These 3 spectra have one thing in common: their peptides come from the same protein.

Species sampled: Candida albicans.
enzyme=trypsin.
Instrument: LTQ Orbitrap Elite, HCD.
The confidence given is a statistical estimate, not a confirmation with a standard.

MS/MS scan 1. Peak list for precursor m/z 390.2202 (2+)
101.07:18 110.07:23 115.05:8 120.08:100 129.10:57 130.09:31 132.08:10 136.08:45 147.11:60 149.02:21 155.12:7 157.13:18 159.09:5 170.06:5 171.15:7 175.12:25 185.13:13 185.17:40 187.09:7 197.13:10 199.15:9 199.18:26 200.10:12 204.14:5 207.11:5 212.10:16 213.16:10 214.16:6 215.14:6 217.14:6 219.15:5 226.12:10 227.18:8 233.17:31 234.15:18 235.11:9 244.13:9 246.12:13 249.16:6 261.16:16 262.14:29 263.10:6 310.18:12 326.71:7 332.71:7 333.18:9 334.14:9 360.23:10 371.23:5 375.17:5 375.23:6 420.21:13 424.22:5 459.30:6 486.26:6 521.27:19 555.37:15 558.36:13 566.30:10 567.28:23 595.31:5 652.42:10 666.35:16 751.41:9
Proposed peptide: LVFSADK
Conf.: 99%
Ion assignments:
101.07 18 unassigned
110.07 23 unassigned
115.05 8 unassigned
120.08 100 Imm-F
129.10 57 y1-H2O+
130.09 31 y1-NH3+
132.08 10 unassigned
136.08 45 unassigned
147.11 60 y1+
149.02 21 unassigned
155.12 7 unassigned
157.13 18 unassigned
159.09 5 unassigned
170.06 5 unassigned
171.15 7 unassigned
175.12 25 unassigned
185.13 13 unassigned
185.17 40 a2+
187.09 7 unassigned
197.13 10 unassigned
199.15 9 unassigned
199.18 26 unassigned
200.10 12 unassigned
204.14 5 unassigned
207.11 5 unassigned
212.10 16 unassigned
213.16 10 b2+
214.16 6 unassigned
215.14 6 unassigned
217.14 6 unassigned
219.15 5 unassigned
226.12 10 unassigned
227.18 8 unassigned
233.17 31 unassigned
234.15 18 unassigned
235.11 9 unassigned
244.13 9 y2-H2O+
246.12 13 unassigned
249.16 6 unassigned
261.16 16 unassigned
262.14 29 y2+
263.10 6 unassigned
310.18 12 unassigned
326.71 7 unassigned
332.71 7 unassigned
333.18 9 y3+
334.14 9 unassigned
360.23 10 b3+
371.23 5 unassigned
375.17 5 unassigned
375.23 6 unassigned
420.21 13 y4+
424.22 5 unassigned
459.30 6 unassigned
486.26 6 unassigned
521.27 19 unassigned
555.37 15 unassigned
558.36 13 unassigned
566.30 10 unassigned
567.28 23 y5+
595.31 5 unassigned
652.42 10 unassigned
666.35 16 y6+
751.41 9 unassigned

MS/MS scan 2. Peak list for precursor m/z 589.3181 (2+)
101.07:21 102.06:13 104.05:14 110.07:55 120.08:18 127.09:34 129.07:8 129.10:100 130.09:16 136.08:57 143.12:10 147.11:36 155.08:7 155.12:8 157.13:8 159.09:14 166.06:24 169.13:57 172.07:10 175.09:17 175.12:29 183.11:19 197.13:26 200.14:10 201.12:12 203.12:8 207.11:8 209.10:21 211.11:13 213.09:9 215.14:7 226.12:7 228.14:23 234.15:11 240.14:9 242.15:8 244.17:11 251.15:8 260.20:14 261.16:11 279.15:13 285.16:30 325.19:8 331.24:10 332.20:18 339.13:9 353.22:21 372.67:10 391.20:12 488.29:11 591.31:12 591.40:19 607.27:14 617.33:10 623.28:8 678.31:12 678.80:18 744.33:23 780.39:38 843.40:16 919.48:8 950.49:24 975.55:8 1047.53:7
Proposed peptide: LNGIYENNLK
Conf.: 99%
Ion assignments:
101.07 21 unassigned
102.06 13 Imm-E
104.05 14 unassigned
110.07 55 unassigned
120.08 18 unassigned
127.09 34 unassigned
129.07 8 unassigned
129.10 100 y1-H2O+
130.09 16 y1-NH3+
136.08 57 Imm-Y
143.12 10 unassigned
147.11 36 y1+
155.08 7 unassigned
155.12 8 unassigned
157.13 8 unassigned
159.09 14 unassigned
166.06 24 unassigned
169.13 57 unassigned
172.07 10 unassigned
175.09 17 unassigned
175.12 29 unassigned
183.11 19 unassigned
197.13 26 unassigned
200.14 10 a2+
201.12 12 unassigned
203.12 8 unassigned
207.11 8 unassigned
209.10 21 unassigned
211.11 13 b2-NH3+
213.09 9 unassigned
215.14 7 unassigned
226.12 7 unassigned
228.14 23 b2+
234.15 11 unassigned
240.14 9 unassigned
242.15 8 unassigned
244.17 11 unassigned
251.15 8 unassigned
260.20 14 y2+
261.16 11 unassigned
279.15 13 unassigned
285.16 30 b3+
325.19 8 unassigned
331.24 10 unassigned
332.20 18 unassigned
339.13 9 unassigned
353.22 21 unassigned
372.67 10 unassigned
391.20 12 unassigned
488.29 11 y4+
591.31 12 unassigned
591.40 19 unassigned
607.27 14 unassigned
617.33 10 y5+
623.28 8 unassigned
678.31 12 unassigned
678.80 18 unassigned
744.33 23 unassigned
780.39 38 y6+
843.40 16 unassigned
919.48 8 unassigned
950.49 24 unassigned
975.55 8 unassigned
1047.53 7 unassigned

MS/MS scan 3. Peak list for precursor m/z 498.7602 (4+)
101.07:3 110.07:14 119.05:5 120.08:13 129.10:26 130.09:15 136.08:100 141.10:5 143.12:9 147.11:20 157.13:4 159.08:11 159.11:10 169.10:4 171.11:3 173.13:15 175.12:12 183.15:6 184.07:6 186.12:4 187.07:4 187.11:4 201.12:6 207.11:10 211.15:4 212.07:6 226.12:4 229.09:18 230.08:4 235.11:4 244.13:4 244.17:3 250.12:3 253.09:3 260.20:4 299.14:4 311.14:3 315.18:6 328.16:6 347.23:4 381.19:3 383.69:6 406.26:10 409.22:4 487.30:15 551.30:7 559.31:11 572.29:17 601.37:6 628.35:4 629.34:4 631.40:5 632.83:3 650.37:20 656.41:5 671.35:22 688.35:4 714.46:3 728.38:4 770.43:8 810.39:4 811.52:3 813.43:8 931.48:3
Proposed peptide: KHDLYAYGLDKEPDSIK
Conf.: 99%
Ion assignments:
101.07 3 unassigned
110.07 14 Imm-H
119.05 5 unassigned
120.08 13 unassigned
129.10 26 y1-H2O+
130.09 15 y1-NH3+
136.08 100 Imm-Y
141.10 5 unassigned
143.12 9 unassigned
147.11 20 y1+
157.13 4 unassigned
159.08 11 unassigned
159.11 10 unassigned
169.10 4 unassigned
171.11 3 unassigned
173.13 15 unassigned
175.12 12 unassigned
183.15 6 unassigned
184.07 6 unassigned
186.12 4 unassigned
187.07 4 unassigned
187.11 4 unassigned
201.12 6 unassigned
207.11 10 unassigned
211.15 4 unassigned
212.07 6 unassigned
226.12 4 unassigned
229.09 18 unassigned
230.08 4 unassigned
235.11 4 unassigned
244.13 4 unassigned
244.17 3 unassigned
250.12 3 unassigned
253.09 3 unassigned
260.20 4 y2+
299.14 4 unassigned
311.14 3 unassigned
315.18 6 unassigned
328.16 6 unassigned
347.23 4 y3+
381.19 3 b3+
383.69 6 unassigned
406.26 10 unassigned
409.22 4 unassigned
487.30 15 unassigned
551.30 7 y10++
559.31 11 y5+
572.29 17 unassigned
601.37 6 unassigned
628.35 4 unassigned
629.34 4 unassigned
631.40 5 unassigned
632.83 3 y11++
650.37 20 unassigned
656.41 5 unassigned
671.35 22 unassigned
688.35 4 y6+
714.46 3 unassigned
728.38 4 b6+
770.43 8 unassigned
810.39 4 unassigned
811.52 3 unassigned
813.43 8 unassigned
931.48 3 y8+

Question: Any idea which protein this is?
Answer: Glutathione reductase (GLR1, Q59NQ5).

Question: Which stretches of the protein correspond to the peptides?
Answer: KHDLYAYGLDKEPDSIK (98-114), LNGIYENNLK (134-143), LVFSADK (188-194).

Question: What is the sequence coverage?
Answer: Of the 516 residues in the protein, the peptides cover 34, or 7%.